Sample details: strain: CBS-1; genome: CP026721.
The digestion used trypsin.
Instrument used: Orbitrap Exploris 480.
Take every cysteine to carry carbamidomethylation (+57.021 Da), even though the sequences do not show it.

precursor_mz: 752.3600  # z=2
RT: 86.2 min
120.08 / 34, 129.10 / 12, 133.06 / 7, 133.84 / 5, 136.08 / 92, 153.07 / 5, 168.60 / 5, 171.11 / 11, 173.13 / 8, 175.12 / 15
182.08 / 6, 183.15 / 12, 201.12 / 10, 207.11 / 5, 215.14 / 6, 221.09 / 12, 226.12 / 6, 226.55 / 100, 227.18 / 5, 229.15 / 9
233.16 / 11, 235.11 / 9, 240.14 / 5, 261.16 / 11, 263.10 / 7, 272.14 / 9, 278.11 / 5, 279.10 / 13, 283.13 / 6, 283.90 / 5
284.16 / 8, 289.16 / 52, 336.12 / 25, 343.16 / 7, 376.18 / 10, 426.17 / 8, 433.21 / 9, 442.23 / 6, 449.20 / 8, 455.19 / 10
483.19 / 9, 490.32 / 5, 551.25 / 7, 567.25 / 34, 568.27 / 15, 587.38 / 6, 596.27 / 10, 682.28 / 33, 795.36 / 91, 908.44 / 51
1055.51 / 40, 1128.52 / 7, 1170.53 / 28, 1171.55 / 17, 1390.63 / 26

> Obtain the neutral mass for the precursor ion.
1502.705 Da, found by subtracting 1.00728 from the m/z and multiplying the difference by 2.

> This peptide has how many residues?
It contains 12 residues.

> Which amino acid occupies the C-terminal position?
The residue is arginine (R).

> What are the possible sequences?
IGYDFIIDYDNR
Confidence: 0.99

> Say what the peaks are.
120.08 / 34 imm. F, 129.10 / 12 unknown, 133.06 / 7 unknown, 133.84 / 5 unknown, 136.08 / 92 imm. Y, 153.07 / 5 unknown, 168.60 / 5 unknown, 171.11 / 11 b(2), 173.13 / 8 unknown, 175.12 / 15 y(1)
182.08 / 6 unknown, 183.15 / 12 unknown, 201.12 / 10 unknown, 207.11 / 5 unknown, 215.14 / 6 unknown, 221.09 / 12 internal-GY, 226.12 / 6 unknown, 226.55 / 100 unknown, 227.18 / 5 internal-II, 229.15 / 9 unknown
233.16 / 11 internal-FI-CO, 235.11 / 9 internal-DF-CO, 240.14 / 5 unknown, 261.16 / 11 internal-FI, 263.10 / 7 internal-DF, 272.14 / 9 y(2)-NH3, 278.11 / 5 unknown, 279.10 / 13 internal-YD, 283.13 / 6 unknown, 283.90 / 5 unknown
284.16 / 8 unknown, 289.16 / 52 y(2), 336.12 / 25 internal-GYD, 343.16 / 7 unknown, 376.18 / 10 internal-DFI, 426.17 / 8 internal-YDF, 433.21 / 9 unknown, 442.23 / 6 unknown, 449.20 / 8 b(4), 455.19 / 10 unknown
483.19 / 9 internal-GYDF, 490.32 / 5 unknown, 551.25 / 7 unknown, 567.25 / 34 y(4), 568.27 / 15 unknown, 587.38 / 6 unknown, 596.27 / 10 b(5), 682.28 / 33 y(5), 795.36 / 91 y(6), 908.44 / 51 y(7)
1055.51 / 40 y(8), 1128.52 / 7 unknown, 1170.53 / 28 y(9), 1171.55 / 17 unknown, 1390.63 / 26 y(11)

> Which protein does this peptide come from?
Uncharacterized protein (CBS1_00945, A0ABX5QPW3), residues 45 to 56.